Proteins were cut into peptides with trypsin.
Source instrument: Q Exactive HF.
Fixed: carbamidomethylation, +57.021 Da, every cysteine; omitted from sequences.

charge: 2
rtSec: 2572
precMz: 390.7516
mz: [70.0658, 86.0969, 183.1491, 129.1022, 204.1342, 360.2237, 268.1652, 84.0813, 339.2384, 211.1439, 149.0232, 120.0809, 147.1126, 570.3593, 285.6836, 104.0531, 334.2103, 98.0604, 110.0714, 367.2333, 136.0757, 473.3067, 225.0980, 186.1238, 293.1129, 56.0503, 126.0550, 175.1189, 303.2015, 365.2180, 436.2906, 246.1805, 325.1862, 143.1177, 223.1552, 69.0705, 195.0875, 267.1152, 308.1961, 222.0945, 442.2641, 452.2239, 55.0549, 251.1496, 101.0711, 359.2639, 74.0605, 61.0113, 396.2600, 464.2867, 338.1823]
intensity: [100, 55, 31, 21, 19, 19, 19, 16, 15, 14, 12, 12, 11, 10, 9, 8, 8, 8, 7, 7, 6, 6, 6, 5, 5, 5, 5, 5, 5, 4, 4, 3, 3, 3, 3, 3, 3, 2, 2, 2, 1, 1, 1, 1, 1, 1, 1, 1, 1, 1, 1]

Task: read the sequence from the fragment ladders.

Charge 2+ and m/z 390.7516 put the neutral mass of the precursor at 779.489 Da.

y series, C-terminal end first, starting from the mass of water plus a proton (19.018):
y1 147.1126: +128.0948 = K
y2 204.1342: +57.0216 = G
y3 303.2015: +99.0673 = V
y4 360.2237: +57.0222 = G
y5 473.3067: +113.0830 = L/I
y6 570.3593: +97.0526 = P
MH+ minus the last y ion: 210.14 = a gap (could be L/I + P, in either order)

b series read N-terminus first; origin at a proton (1.007):
b2 211.1439: +210.1366 = a gap (could be L/I + P, in either order)
b3 308.1961: +97.0522 = P

Combined: <gap 210.1366>PLGVGK. These steps give only the mass of each gap. I and L are not distinguished.

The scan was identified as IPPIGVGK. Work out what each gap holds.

Gap 210.1366 -> IP (210.137)
Total: 779.491 Da calculated, 779.489 Da from the precursor.

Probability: 0.99
Assigned peaks: 147.1126 (y1) | 204.1342 (y2) | 303.2015 (y3) | 360.2237 (y4) | 473.3067 (y5) | 570.3593 (y6) | 285.6836 (y6^2) | 334.2103 (y7^2) | 211.1439 (b2) | 308.1961 (b3) | 129.1022 (y1-H2O) | 186.1238 (y2-H2O) | 183.1491 (a2) | 268.1652 (int PIG) | 365.2180 (int PPIG) | 367.2333 (int PIGV) | 464.2867 (int PPIGV) | 70.0658 (Imm-P) | 84.0813 (Imm-K-NH3) | 86.0969 (Imm-L/I)